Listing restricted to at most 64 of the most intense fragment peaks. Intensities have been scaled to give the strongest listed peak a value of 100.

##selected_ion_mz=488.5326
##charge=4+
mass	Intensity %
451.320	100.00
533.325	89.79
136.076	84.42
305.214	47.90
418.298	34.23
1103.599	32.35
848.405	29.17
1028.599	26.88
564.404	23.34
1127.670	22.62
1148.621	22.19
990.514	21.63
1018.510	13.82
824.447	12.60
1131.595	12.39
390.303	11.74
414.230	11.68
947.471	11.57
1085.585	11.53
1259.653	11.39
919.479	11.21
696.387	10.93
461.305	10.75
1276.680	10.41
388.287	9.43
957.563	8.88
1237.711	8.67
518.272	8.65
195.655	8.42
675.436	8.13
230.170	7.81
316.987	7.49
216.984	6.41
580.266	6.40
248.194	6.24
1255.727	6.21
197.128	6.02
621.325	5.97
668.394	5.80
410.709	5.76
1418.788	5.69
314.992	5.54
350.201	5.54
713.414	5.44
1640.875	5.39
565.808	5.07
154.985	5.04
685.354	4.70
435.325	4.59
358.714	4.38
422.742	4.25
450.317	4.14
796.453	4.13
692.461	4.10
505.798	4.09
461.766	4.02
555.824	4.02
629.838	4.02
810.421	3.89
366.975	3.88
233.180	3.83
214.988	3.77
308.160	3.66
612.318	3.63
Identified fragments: nothing assigned
Possible sequences: unassigned
Measured neutral mass: 1950.101 Da

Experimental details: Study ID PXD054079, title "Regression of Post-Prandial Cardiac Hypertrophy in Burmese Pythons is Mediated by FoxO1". Sample organism: Python bivittatus. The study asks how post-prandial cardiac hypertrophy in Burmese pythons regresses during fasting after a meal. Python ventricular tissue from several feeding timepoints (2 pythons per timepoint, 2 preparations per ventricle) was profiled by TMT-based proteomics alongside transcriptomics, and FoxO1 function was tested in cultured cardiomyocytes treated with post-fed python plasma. The sample: material: heart ventricle tissue; mixed: pooled feeding timepoints (TMT multiplex). Protein cleavage by trypsin. Run on Q Exactive HF-X. Processing: isotope clusters collapsed and converted to charge 1; other peaks left as measured.